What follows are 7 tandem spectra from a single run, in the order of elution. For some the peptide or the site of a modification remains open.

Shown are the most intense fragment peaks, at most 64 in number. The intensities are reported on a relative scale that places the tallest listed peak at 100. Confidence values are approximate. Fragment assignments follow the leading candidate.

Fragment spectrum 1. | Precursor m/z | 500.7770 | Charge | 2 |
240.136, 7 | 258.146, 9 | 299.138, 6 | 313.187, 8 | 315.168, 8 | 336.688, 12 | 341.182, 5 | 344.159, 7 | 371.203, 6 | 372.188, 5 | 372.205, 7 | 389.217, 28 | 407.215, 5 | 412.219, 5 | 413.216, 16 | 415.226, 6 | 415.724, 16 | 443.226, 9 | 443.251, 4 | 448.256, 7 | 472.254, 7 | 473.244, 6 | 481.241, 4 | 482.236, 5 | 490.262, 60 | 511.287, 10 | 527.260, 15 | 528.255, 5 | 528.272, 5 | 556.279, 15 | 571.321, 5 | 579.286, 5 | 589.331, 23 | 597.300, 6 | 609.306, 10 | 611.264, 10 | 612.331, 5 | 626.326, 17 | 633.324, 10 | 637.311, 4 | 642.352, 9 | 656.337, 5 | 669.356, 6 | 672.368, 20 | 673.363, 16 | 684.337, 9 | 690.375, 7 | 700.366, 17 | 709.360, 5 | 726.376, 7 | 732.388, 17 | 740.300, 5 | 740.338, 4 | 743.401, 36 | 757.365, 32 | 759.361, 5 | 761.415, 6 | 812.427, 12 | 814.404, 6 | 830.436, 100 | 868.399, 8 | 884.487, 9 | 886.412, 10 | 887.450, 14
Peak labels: none made
Peptide matches: unknown

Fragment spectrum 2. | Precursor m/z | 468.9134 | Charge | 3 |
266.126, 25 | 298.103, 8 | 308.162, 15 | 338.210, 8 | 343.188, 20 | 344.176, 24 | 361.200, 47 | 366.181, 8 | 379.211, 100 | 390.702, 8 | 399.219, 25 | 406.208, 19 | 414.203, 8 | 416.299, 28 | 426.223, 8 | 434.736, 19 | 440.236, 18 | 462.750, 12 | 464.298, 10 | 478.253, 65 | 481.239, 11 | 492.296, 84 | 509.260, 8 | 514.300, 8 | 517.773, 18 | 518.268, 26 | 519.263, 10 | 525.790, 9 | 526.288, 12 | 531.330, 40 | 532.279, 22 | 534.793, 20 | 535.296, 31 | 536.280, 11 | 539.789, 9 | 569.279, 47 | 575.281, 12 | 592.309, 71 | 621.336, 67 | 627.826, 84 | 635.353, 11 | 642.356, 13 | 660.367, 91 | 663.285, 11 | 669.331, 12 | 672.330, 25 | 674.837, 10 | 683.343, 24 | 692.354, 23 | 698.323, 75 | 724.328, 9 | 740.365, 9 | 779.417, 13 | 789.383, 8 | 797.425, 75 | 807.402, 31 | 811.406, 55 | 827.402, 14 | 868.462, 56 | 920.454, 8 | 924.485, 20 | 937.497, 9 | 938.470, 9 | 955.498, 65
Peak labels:
m/z 440.236: y3
m/z 569.279: y4
m/z 698.323: y5
m/z 811.406: y6
m/z 406.208: y6++
m/z 924.485: y7
m/z 462.750: y7++
m/z 481.239: b4
m/z 517.773: y8-H2O++
m/z 518.268: y8-NH3++
Peptide matches:
1. [Glu->pyro-Glu]-EQLQLLEEQHR (65%)
2. something unlisted (35%)

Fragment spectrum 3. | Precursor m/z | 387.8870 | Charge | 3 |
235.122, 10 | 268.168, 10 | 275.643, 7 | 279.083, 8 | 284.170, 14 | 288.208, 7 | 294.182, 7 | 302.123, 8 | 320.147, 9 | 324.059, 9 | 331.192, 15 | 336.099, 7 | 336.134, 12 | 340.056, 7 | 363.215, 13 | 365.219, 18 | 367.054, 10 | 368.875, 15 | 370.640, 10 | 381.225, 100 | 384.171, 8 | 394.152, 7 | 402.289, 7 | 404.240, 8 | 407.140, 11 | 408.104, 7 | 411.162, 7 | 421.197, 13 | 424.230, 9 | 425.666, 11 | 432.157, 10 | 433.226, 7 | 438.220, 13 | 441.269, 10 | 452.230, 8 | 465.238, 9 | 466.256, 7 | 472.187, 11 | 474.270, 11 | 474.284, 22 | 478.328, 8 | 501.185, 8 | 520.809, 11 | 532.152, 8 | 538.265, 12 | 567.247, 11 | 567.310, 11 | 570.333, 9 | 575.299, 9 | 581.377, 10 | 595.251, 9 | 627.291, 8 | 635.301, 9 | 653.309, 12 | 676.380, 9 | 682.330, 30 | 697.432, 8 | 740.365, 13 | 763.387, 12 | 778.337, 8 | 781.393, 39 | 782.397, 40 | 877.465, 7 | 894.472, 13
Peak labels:
m/z 284.170: y2
m/z 381.225: y3
m/z 567.310: y4
m/z 682.330: y5
m/z 781.393: y6
m/z 894.472: y7
m/z 368.875: y9+++
m/z 268.168: b3
m/z 363.215: y3-H2O
m/z 275.643: y4-NH3++
m/z 763.387: y6-H2O
m/z 877.465: y7-NH3
m/z 421.197: int(WPH)
m/z 441.269: int(LIVD)
Peptide matches:
1. GPLIVDWPHK (99%)

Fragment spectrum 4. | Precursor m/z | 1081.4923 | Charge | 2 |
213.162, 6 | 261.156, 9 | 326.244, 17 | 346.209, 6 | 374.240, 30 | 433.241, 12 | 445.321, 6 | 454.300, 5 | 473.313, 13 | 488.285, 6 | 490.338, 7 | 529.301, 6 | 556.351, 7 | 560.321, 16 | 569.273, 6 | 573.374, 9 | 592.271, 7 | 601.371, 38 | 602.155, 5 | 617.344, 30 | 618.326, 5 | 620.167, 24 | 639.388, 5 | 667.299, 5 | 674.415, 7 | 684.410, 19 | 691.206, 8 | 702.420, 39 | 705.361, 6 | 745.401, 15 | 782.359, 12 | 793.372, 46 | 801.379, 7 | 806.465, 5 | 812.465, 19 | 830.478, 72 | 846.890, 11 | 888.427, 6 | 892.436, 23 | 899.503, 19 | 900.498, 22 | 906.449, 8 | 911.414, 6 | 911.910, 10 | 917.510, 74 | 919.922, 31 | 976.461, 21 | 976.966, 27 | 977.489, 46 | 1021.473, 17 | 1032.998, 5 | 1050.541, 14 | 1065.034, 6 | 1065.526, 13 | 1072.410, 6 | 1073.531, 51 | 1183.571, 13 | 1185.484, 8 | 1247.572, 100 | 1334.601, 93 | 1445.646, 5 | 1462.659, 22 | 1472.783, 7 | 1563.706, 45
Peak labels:
m/z 346.209: y3
m/z 433.241: y4
m/z 793.372: y8
m/z 906.449: y9
m/z 977.489: y10
m/z 620.167: b5
m/z 691.206: b6
m/z 1072.410: b10
m/z 1185.484: b11
m/z 888.427: y9-H2O
m/z 1073.531: y11-NH3
m/z 602.155: b5-H2O
Peptide matches:
1. SFC[Trioxidation]SM[Oxidation]AGPNLIAIGSSESAQK (35%)
2. something unlisted (65%)

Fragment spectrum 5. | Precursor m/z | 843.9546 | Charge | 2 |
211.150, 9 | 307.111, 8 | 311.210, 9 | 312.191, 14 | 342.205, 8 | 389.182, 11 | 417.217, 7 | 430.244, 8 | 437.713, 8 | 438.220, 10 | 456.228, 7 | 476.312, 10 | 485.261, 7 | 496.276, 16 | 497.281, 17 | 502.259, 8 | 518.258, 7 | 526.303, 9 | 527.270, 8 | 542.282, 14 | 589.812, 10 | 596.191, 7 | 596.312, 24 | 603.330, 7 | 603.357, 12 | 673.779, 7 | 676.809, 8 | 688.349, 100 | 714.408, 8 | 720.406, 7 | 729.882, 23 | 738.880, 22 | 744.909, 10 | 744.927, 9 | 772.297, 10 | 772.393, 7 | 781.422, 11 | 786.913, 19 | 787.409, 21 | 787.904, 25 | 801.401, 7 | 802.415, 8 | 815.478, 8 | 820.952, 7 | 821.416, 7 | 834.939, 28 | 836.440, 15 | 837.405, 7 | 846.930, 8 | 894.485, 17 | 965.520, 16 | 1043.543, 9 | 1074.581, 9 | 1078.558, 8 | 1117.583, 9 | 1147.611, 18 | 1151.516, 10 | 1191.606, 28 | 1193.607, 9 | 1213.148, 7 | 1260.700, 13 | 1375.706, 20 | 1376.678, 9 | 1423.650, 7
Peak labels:
m/z 603.357: y5
m/z 894.485: y7
m/z 965.520: y8
m/z 1191.606: y10
m/z 596.312: y10++
m/z 1375.706: y12
m/z 688.349: y12++
m/z 738.880: y13++
m/z 787.409: y14++
m/z 312.191: b3
m/z 496.276: b5
m/z 714.408: y6-NH3
m/z 729.882: y13-H2O++
m/z 834.939: p-H2O++
m/z 787.904: y14++ isotope
Peptide matches:
1. LPTPSPEAYQAMLLR (99%)

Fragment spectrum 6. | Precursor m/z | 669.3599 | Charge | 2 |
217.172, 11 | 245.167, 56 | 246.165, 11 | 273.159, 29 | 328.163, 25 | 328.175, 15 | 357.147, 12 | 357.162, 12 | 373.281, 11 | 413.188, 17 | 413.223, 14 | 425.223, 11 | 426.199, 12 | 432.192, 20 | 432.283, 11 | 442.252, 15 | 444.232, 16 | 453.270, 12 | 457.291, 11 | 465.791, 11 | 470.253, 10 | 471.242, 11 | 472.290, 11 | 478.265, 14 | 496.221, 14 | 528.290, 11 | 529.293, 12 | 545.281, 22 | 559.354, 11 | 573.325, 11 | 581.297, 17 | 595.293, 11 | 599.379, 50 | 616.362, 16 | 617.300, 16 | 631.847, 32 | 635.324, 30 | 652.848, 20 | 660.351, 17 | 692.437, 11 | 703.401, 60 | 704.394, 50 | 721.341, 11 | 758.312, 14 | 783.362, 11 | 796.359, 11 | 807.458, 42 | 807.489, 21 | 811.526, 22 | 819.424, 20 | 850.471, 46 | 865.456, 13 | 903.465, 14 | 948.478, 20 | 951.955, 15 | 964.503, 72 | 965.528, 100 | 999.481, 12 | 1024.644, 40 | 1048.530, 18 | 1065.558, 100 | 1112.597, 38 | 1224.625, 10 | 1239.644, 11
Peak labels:
m/z 373.281: y3
m/z 559.354: y5
m/z 616.362: y6
m/z 703.401: y7
m/z 850.471: y8
m/z 964.503: y9
m/z 635.324: b5
m/z 617.300: b5-H2O
m/z 660.351: p-H2O++
Peptide matches:
1. [Delta:H(2)C(2)]-LFSNFSGADLLK (80%)
2. something unlisted (20%)

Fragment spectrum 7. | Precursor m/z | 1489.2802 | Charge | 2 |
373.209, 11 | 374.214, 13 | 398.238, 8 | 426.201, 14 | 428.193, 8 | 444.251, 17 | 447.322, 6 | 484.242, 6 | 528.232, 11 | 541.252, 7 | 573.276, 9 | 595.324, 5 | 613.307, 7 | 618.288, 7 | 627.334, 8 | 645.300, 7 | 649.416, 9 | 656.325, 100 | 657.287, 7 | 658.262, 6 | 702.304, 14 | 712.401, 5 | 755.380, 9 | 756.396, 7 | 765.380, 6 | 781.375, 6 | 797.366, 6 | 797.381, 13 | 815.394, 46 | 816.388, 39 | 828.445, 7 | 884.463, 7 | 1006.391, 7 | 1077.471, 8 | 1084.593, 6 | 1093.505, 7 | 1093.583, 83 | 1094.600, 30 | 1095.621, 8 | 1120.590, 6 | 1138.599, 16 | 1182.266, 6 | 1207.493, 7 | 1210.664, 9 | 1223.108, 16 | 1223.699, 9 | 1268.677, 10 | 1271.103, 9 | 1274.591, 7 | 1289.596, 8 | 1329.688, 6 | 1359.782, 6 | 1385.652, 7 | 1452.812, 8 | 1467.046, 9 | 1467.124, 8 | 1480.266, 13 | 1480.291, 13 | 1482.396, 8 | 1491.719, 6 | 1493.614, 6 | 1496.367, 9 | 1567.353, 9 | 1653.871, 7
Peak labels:
m/z 373.209: y3
m/z 444.251: y4
m/z 656.325: y6
m/z 755.380: y7
m/z 1093.583: y10
m/z 702.304: b8
m/z 815.394: b9
m/z 1138.599: b12
m/z 541.252: y5-H2O
m/z 426.201: b5-NH3
m/z 797.381: b9-H2O
m/z 1120.590: b12-H2O
m/z 1480.266: p-NH3++
Peptide matches:
1. GGQTVDSGLPLLSVSDPFIPLQVPDAPEK selected as M+1 (65%)
2. something unlisted (35%)

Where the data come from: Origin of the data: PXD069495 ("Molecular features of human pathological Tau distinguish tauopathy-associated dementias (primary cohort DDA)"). The sample originates from Homo sapiens. The digesting enzyme was trypsin. The measurements were made on timsTOF Pro.